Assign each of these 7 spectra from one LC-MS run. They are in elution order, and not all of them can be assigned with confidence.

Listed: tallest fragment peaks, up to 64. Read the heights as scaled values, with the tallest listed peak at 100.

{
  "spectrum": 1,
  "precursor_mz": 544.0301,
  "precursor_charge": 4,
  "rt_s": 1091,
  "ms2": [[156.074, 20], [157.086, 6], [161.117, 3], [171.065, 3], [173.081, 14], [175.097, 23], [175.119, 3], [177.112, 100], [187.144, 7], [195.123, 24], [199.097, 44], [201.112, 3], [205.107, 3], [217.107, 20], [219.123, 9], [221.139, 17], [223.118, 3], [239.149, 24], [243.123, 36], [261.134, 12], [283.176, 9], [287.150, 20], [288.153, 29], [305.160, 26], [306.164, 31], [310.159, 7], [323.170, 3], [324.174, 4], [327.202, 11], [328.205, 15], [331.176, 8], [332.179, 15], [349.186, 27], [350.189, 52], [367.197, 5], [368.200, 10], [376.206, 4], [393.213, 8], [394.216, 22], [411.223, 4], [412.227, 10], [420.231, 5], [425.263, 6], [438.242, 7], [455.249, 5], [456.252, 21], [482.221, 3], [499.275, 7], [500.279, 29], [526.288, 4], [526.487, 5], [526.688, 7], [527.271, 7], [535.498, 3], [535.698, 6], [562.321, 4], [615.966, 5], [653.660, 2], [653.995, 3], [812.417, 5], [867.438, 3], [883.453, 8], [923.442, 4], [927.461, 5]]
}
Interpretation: LTIK[+226.0776]DEHNIASYHHIR - very low, 35%
Assigned peaks: 883.453 [y7], 187.144 [a2], 425.263 [y3], 812.417 [y6], 615.966 [y13+++], 923.442 [y13++], 562.321 [y4], 653.995 [y14+++ isotope], 175.119 [y1], 653.660 [y14+++]

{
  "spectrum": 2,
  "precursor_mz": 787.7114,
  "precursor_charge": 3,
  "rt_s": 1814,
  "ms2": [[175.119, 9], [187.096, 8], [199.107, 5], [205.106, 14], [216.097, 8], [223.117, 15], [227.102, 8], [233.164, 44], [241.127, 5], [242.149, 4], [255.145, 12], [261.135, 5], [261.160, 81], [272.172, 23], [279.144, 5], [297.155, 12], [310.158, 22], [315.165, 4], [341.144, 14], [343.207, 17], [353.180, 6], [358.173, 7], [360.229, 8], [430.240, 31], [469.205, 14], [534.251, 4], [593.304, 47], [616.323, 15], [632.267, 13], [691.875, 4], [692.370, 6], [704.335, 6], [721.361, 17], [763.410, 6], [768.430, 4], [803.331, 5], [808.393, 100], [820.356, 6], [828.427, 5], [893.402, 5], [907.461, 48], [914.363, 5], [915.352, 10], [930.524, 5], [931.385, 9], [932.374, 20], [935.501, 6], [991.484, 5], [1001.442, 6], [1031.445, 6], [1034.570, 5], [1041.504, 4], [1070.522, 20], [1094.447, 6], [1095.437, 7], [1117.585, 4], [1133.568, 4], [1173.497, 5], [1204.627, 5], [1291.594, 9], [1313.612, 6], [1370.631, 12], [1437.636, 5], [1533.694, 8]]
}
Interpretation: LFVPENQYGN[+0.9840]QYVSQYSAPR - low, 60% / LFVPENQYGNQ[+0.9840]YVSQYSAPR - low, 40%
The peaks do not settle the modification site.
Protein match: Chorion protein S19 (Cp19, P07186) | Location: 150-169 | Protein's organism: Drosophila melanogaster
Assigned peaks (top candidate): 808.393 [y7], 261.160 [b2], 907.461 [y8], 593.304 [y5], 233.164 [a2], 430.240 [y4], 272.172 [y2], 1070.522 [y9], 343.207 [y3], 721.361 [y6], 341.144 [int PEN], 469.205 [int PENQ], 632.267 [int PENQY], 297.155 [y5++], 255.145 [y2-NH3], 1370.631 [y12], 1291.594 [b11], 175.119 [y1], 1533.694 [y13], 360.229 [b3], 227.102 [int PE], 216.097 [int SQ], 1313.612 [y11], 704.335 [y6-NH3], 1001.442 [y17++], 199.107 [int PE-CO], 828.427 [b7], 991.484 [b8], 1437.636 [b12-NH3], 315.165 [int VSQ]

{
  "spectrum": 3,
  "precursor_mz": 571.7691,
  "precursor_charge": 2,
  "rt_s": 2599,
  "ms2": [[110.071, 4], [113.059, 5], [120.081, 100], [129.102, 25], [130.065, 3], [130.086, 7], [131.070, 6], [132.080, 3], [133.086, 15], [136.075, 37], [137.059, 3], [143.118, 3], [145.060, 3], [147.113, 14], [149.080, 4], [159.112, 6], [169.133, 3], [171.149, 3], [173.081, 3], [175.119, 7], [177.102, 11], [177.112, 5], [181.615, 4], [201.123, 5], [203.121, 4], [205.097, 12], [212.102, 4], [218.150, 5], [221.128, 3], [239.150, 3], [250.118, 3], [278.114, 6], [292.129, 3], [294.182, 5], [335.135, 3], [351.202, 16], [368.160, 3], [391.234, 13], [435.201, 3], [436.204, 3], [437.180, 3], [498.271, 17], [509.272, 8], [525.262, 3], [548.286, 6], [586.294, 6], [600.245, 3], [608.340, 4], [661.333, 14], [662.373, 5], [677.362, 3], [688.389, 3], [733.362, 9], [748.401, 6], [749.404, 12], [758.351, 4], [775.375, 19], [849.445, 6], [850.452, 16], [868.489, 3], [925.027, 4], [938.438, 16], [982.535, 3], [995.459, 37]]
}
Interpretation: FGYNYFGFK - very high, 99%
Protein match: Ribonucleoside-diphosphate reductase large subunit (RnrL, P48591) | Location: 152-160 | Protein's organism: Drosophila melanogaster
Assigned peaks: 120.081 [Imm-F], 136.075 [Imm-Y], 995.459 [y8], 129.102 [y1-H2O], 775.375 [y6], 498.271 [y4], 938.438 [y7], 351.202 [y3], 147.113 [y1], 661.333 [y5], 205.097 [b2], 177.102 [a2], 130.086 [y1-NH3], 278.114 [int YN], 294.182 [y2], 758.351 [y6-NH3], 368.160 [b3], 250.118 [int YN-CO], 335.135 [int GYN]

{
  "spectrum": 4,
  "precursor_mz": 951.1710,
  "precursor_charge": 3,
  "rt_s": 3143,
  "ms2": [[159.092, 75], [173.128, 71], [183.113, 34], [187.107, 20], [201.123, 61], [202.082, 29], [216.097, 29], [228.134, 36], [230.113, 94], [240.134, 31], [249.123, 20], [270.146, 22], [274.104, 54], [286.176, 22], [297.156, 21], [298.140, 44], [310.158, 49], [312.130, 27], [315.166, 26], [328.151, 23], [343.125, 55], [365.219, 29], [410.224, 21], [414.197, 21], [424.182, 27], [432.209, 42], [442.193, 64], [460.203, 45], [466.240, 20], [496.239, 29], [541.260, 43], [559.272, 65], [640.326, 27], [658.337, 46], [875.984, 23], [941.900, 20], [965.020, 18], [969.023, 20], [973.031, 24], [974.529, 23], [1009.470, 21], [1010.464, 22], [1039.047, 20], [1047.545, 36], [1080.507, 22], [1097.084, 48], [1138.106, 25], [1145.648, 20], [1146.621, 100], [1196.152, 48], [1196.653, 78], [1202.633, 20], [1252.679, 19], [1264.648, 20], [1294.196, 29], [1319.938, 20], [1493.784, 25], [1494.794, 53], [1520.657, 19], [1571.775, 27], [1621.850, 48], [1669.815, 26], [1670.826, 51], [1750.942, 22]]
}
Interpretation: TGDSVVVVTGWKQGSGFTNTIRIVTVE as its M+1 isotope - high, 90%
Protein match: Pyruvate kinase (Pyk, O62619) | Location: 507-533 | Protein's organism: Drosophila melanogaster
Assigned peaks: 1146.621 [y21++], 1196.653 [y22++ isotope], 159.092 [Imm-W], 559.272 [b6], 442.193 [b5-H2O], 343.125 [b4-H2O], 274.104 [b3], 1494.794 [y14 isotope], 1097.084 [y20++], 1621.850 [y15], 1196.152 [y22++], 658.337 [b7], 460.203 [b5], 541.260 [b6-H2O], 432.209 [a5], 1047.545 [y19++], 202.082 [int GSG], 640.326 [b7-H2O], 1493.784 [y14], 1138.106 [y21-NH3++], 286.176 [int SVV], 1145.648 [y10], 1202.633 [b23++], 1039.047 [y19-NH3++]

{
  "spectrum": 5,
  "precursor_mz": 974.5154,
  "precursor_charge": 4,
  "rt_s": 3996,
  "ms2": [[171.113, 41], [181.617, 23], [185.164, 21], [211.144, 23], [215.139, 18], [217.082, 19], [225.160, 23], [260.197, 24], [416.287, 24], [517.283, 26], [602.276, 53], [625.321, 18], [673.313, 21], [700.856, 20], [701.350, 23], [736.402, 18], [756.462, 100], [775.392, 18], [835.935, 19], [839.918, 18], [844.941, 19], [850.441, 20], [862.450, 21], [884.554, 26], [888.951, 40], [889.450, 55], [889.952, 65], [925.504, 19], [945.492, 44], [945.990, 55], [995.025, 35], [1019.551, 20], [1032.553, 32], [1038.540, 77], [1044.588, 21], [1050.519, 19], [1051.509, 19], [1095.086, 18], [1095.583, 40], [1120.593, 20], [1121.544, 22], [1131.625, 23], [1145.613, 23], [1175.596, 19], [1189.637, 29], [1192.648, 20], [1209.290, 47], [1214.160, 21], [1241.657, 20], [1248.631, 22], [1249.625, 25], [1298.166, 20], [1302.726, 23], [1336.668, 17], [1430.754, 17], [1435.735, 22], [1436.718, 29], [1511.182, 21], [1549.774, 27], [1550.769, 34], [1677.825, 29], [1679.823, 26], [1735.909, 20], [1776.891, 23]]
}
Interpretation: IGVPFIRQ[+0.9840]GYGLSESTLSVLVQNDEFC[+57.0215]KPGSVGVLK - low, 55% / IGVPFIRQGYGLSESTLSVLVQNDEFC[+57.0215]KPGSVGVLK as its M+1 isotope - very low, 10% / IGVPFIR[+0.9840]QGYGLSESTLSVLVQNDEFC[+57.0215]KPGSVGVLK - very low, 5%
Assigned peaks (top candidate): 756.462 [y8], 1038.540 [y19++], 889.952 [y16++ 2nd isotope], 945.990 [y17++ isotope], 889.450 [y16++ isotope], 1209.290 [y33+++], 945.492 [y17++], 171.113 [b2], 888.951 [y16++], 1095.583 [y20++ isotope], 995.025 [y18++], 1550.769 [y14 isotope], 1677.825 [y15], 1189.637 [b11], 1549.774 [y14], 884.554 [y9], 260.197 [y2], 416.287 [y4], 1776.891 [y16], 1302.726 [b12], 1145.613 [y21++], 1435.735 [y13], 1044.588 [y10], 844.941 [b16-H2O++], 775.392 [y14++], 1095.086 [y20++]

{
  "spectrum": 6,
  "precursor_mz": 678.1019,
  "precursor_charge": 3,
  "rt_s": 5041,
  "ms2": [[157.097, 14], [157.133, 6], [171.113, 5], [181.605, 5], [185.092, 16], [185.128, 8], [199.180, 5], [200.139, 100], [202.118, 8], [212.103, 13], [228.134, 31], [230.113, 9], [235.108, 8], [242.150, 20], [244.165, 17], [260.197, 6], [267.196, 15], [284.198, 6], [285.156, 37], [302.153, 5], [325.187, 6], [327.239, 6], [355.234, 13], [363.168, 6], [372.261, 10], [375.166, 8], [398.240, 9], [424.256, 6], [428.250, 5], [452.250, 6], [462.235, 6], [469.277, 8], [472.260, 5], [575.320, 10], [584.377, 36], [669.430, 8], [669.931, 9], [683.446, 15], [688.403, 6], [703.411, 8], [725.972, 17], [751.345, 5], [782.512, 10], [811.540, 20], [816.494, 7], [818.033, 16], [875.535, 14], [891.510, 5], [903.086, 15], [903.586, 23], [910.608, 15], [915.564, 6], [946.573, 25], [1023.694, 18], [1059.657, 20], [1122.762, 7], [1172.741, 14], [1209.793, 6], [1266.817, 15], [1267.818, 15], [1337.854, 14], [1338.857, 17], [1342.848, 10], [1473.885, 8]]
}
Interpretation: [+57.0215]-GLGLAIIAGSVLVKVPQVLK - low, 60%
Assigned peaks: 200.139 [a2], 285.156 [b3], 584.377 [y5], 228.134 [b2], 903.586 [y18++ isotope], 811.540 [y7], 242.150 [int GLA], 1023.694 [y9], 244.165 [y4++], 725.972 [y14++], 1338.857 [y13 isotope], 818.033 [y16++], 910.608 [y8], 683.446 [y6], 903.086 [y18++], 1267.818 [y12 isotope], 1266.817 [y12], 1337.854 [y13], 355.234 [int LGLA], 782.512 [y15++], 669.931 [y13++ isotope], 398.240 [b4], 669.430 [y13++], 469.277 [b5], 185.128 [int LA], 1122.762 [y10], 1209.793 [y11], 157.133 [int LA-CO], 327.239 [int VKV], 424.256 [int VPQV], 260.197 [y2], 325.187 [int VPQ], 284.198 [int LGL], 171.113 [int LG]

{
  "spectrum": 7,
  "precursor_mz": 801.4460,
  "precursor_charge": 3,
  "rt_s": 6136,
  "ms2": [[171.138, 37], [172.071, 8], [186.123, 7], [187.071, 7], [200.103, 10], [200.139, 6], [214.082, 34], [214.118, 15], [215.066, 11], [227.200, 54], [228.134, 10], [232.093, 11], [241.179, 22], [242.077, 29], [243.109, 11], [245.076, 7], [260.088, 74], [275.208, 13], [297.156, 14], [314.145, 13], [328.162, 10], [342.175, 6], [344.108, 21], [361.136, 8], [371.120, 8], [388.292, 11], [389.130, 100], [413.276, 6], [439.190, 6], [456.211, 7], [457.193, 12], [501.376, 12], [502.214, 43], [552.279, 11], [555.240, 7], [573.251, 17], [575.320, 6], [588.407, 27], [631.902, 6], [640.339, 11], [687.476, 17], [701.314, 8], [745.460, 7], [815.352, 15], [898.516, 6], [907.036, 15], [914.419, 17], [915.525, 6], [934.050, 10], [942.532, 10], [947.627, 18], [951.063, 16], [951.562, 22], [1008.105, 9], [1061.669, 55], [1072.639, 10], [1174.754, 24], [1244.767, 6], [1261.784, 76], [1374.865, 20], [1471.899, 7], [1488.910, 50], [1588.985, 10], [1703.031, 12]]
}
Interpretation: [+57.0215]-SDELAQNVNLSINFLVSLLKK - moderate, 75%
Assigned peaks: 389.130 [b3], 1261.784 [y11], 260.088 [b2], 1061.669 [y9], 1488.910 [y13], 502.214 [b4], 242.077 [b2-H2O], 588.407 [y5], 1174.754 [y10], 951.562 [y17++ isotope], 1374.865 [y12], 947.627 [y8], 573.251 [b5], 914.419 [b8], 687.476 [y6], 951.063 [y17++], 815.352 [b7], 907.036 [y16-NH3++], 214.118 [int NV], 275.208 [y2], 314.145 [int AQN], 501.376 [y4], 232.093 [a2], 243.109 [int QN], 388.292 [y3], 228.134 [int NL], 328.162 [int NVN], 200.103 [int AQ], 371.120 [b3-H2O], 701.314 [b6], 361.136 [a3], 186.123 [int NV-CO], 1471.899 [y13-NH3], 245.076 [int DE], 555.240 [b5-H2O], 413.276 [int LVSL], 1244.767 [y11-NH3], 200.139 [int NL-CO], 342.175 [int QNV]

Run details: The sample was prepared from Drosophila melanogaster. Conditions of this sample: material: ovary; extract: streptavidin-enriched biotinylated peptides. Protein cleavage by trypsin. For these measurements the instrument was Orbitrap Eclipse and fragmentation was done by HCD.